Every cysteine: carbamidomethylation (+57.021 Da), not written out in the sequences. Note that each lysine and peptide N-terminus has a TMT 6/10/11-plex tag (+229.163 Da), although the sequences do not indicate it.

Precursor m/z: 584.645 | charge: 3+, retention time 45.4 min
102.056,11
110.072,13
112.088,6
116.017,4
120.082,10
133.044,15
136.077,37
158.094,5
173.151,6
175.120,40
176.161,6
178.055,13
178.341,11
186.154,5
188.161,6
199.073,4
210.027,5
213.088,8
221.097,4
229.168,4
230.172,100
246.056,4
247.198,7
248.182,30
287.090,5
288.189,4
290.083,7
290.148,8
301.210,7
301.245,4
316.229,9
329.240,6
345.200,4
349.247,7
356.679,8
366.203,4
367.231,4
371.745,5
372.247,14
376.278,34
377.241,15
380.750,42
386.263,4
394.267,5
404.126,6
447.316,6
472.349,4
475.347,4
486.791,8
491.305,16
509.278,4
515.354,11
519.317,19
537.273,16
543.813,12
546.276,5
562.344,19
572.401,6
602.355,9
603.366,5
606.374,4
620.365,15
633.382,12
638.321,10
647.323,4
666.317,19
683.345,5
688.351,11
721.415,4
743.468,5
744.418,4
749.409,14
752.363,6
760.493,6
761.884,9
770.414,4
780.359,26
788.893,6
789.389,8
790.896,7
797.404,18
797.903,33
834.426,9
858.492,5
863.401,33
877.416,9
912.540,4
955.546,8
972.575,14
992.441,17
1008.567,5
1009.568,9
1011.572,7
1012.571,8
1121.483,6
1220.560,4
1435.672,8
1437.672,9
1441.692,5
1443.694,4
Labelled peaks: E immonium at 102.06, R-NH3 immonium at 112.09, F immonium at 120.08, C(cam) immonium at 133.04, y1-NH3 at 158.09, y1 at 175.12, whole tag at 230.17, y3++ at 316.23, a1 at 349.25, y4-H2O++ at 371.75, b1 at 377.24, y4++ at 380.75, internal CEN at 404.13, y6++ at 486.79, a2 at 509.28, y2-NH3 at 515.35, b2 at 537.27, y7++ at 543.81, a3 at 638.32, b3 at 666.32, y9++ at 688.35, y4-NH3 at 743.47, a4 at 752.36, y4 at 760.49, b4 at 780.36, y5-NH3 at 858.49, b5 at 877.42, y6-NH3 at 955.55, y6 at 972.58, b6 at 992.44, b7 at 1121.48, b8 at 1220.56
Interpretation: FCENPDEVKR
How sure: near certain, 99%
Bond coverage: 9 of 9
Stretches of unproven order: none

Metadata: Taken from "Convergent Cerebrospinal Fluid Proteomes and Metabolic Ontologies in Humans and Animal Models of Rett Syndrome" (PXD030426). The study's record names Homo sapiens and Rattus norvegicus. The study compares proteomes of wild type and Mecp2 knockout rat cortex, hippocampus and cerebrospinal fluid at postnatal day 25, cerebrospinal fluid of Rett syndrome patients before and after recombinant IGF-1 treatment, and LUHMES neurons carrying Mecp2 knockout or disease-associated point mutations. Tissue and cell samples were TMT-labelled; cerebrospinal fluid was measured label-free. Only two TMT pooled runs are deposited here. The protein sample was treated with trypsin for digestion. Fragmentation by HCD; spectra measured on Orbitrap Fusion Lumos.